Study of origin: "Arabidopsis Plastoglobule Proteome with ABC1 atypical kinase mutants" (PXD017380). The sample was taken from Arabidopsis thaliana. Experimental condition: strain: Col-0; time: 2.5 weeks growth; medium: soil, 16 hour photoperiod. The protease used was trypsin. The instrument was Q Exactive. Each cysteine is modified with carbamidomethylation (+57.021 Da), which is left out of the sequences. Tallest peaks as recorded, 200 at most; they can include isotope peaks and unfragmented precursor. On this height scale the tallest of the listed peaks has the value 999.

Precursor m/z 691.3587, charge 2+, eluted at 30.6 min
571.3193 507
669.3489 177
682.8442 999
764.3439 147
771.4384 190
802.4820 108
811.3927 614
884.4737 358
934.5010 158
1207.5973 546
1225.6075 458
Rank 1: RSLVDSLYGTDR (prob. 90%)
Mods: none
Theoretical neutral mass: 1380.6997 Da
Bonds covered: 5 of 11
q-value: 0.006
Measured neutral mass: 1380.703 Da
Ion assignments:
y7	811.39
y11	1225.61
b5	571.32
b7	771.44
b8	934.50
b11	1207.60
precursor-NH3^2+	682.84